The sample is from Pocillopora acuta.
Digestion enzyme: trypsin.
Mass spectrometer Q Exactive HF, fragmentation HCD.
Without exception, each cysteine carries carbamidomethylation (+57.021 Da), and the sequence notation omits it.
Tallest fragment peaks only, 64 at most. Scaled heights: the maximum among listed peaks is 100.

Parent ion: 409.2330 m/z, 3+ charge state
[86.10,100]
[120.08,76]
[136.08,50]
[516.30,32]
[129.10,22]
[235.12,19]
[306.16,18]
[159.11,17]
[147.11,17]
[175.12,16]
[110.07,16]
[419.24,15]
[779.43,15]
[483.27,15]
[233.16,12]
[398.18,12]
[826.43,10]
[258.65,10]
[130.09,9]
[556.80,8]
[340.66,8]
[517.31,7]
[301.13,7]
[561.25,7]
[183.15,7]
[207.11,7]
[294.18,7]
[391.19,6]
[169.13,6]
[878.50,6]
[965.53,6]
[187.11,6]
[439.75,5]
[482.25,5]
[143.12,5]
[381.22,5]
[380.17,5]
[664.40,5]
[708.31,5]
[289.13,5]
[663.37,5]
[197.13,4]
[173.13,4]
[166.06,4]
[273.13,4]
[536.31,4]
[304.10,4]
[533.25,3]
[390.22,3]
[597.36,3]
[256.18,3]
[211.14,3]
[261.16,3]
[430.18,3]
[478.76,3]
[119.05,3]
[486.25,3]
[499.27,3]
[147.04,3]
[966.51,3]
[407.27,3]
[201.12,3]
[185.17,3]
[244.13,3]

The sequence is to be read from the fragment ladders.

Since the precursor at m/z 409.2330 has charge 3+, its neutral mass is 1224.677 Da.

y series from the C-terminal end, starting value H2O + H+ (19.018):
y1 147.11: +128.09 = K
y2 294.18: +147.07 = F
y3 407.27: +113.09 = L/I
y4 536.31: +129.04 = E
y5 664.40: +128.09 = K
y6 779.43: +115.03 = D
y7 878.50: +99.07 = V
y8 965.53: +87.03 = S
The last y ion falls 260.15 short of MH+, which corresponds to possibly F + L/I (order not shown)

Sequence with mass gaps: <260.15>SVDKELFK. Any L could be I.

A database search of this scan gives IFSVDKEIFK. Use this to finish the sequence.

260.15 = IF (calculated 260.152)
Peptide mass: 1224.675 Da (calculated).

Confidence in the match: firm, 99%
Peak assignments: 86.10 Imm-L/I | 120.08 Imm-F | 129.10 y1-H2O | 130.09 y1-NH3 | 147.11 y1 | 159.11 internal SV-CO | 187.11 internal SV | 233.16 a2 | 244.13 internal DK | 261.16 b2 | 294.18 y2 | 390.22 y6++ | 407.27 y3 | 439.75 y7++ | 483.27 y8++ | 486.25 internal DKEI | 536.31 y4 | 556.80 y9++ | 664.40 y5 | 779.43 y6 | 878.50 y7 | 965.53 y8
Apparently also in the isolation window: YPHYFPIMR (3+), giving 175.12 y1 | 306.16 y2 | 398.18 b3 | 419.24 y3 | 516.30 y4 | 561.25 b4 | 708.31 b5 | 826.43 y6